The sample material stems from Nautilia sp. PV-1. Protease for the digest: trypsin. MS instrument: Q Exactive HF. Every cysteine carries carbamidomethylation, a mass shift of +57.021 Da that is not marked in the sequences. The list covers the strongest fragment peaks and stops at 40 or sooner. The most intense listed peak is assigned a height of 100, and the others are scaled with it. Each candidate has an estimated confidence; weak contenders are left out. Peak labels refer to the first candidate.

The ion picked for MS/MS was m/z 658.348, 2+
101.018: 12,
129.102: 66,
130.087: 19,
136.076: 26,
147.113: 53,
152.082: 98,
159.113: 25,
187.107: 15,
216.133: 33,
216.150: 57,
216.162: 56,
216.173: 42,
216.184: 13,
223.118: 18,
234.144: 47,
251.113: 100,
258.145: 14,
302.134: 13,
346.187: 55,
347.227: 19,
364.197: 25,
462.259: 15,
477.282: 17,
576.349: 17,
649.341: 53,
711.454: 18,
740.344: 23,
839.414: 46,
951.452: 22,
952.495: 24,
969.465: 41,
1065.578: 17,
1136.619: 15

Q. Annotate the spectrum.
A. 147.113 (y1), 234.144 (y2), 347.227 (y3), 462.259 (y4), 740.344 (y6), 839.414 (y7), 952.495 (y8), 1065.578 (y9), 1136.619 (y10), 251.113 (b2), 364.197 (b3), 477.282 (b4), 576.349 (b5), 969.465 (b8), 129.102 (y1-H2O), 130.087 (y1-NH3), 216.133 (y2-H2O), 346.187 (b3-H2O), 951.452 (b8-H2O), 152.082 (a1), 223.118 (a2), 649.341 (parent-H2O(2+)), 136.076 (imm(Y))

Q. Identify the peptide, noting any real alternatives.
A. [+42.0106]-HALIVYDDLSK, 0.85; alternatively other, 0.15

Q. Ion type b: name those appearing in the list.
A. b2, b3, b4, b5 and b8.

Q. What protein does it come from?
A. ATP synthase subunit alpha (atpA, B9L7Y5, Nautilia profundicola), residues 252 to 262.

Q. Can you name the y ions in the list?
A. y1, y2, y3, y4, y6, y7, y8, y9 and y10.

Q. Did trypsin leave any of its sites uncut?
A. None.